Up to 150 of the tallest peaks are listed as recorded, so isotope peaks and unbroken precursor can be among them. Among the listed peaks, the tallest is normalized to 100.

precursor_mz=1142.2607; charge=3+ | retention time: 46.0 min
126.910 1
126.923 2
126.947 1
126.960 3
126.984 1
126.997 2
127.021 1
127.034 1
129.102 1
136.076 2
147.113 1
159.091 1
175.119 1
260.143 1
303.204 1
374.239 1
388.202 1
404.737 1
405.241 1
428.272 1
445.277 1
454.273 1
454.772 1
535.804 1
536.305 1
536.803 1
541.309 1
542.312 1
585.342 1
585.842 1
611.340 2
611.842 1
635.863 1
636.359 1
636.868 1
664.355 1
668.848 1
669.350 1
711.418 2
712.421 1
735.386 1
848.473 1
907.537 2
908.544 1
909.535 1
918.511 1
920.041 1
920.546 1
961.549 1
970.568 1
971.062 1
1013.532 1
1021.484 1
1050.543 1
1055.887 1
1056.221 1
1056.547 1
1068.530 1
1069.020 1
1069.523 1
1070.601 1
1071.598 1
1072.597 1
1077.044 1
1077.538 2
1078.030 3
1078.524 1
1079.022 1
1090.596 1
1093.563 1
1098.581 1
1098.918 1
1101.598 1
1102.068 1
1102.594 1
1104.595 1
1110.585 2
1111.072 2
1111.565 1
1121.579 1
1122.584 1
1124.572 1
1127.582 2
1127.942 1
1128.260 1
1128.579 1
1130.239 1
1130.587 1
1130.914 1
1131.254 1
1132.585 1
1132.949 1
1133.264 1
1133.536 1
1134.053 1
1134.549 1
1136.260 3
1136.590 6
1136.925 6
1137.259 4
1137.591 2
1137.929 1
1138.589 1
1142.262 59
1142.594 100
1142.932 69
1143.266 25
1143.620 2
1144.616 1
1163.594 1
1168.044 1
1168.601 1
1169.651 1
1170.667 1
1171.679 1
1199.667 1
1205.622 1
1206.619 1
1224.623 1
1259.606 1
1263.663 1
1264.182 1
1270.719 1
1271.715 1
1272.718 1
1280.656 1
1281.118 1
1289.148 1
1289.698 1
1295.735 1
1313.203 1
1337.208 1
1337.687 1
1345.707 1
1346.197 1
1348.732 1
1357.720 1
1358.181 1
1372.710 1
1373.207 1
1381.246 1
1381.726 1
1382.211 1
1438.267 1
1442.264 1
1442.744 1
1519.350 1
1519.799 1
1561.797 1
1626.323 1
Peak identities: 129.102 (a2+); 136.076 (Imm-Y); 147.113 (y1+); 303.204 (y3+); 374.239 (y4+); 404.737 (b8++); 405.241 (b8++ iso1); 445.277 (y5+); 454.273 (b9++); 454.772 (b9++ iso1); 535.804 (b10++); 536.305 (b10++ iso1); 536.803 (b10++ iso2); 541.309 (b5+); 542.312 (b5+ iso1); 585.342 (b11++); 585.842 (b11++ iso1); 635.863 (b12++); 636.359 (b12++ iso1); 711.418 (b7+); 712.421 (b7+ iso1); 907.537 (b9+); 908.544 (b9+ iso1); 1070.601 (b10+); 1071.598 (b10+ iso1); 1072.597 (b10+ iso2); 1136.260 (parent-H2O+++); 1136.590 (parent-H2O+++ iso1); 1136.925 (parent-H2O+++ iso2); 1137.259 (parent-H2O+++ iso3); 1142.262 (parent+++); 1142.594 (parent+++ iso1); 1142.932 (parent+++ iso2); 1143.266 (parent+++ iso3); 1270.719 (b12+); 1271.715 (b12+ iso1); 1272.718 (b12+ iso2); 1442.744 (y29++); 1561.797 (b31++); 1626.323 (y32-NH3++)
Possible identities: {"GVRLDGLPVYVTPGSCGLGTLSMFLNTCKAAGVK": "90%"}
Mods: none; Chemical formula: C151H250N40O44S3; Share of listed intensity explained: 80%; Species: Akkermansia muciniphila; Neutral mass: 3423.760 Da

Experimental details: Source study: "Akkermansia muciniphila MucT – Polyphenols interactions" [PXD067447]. The sample was prepared from Akkermansia muciniphila ATCC BAA-835. Experimental condition: strain: MucT (ATCC BAA-835); material: cells; medium: basal medium; treatment: vehicle control; time: 12 h. Protein cleavage by trypsin. Fragmentation: HCD; instrument: Orbitrap Exploris 480.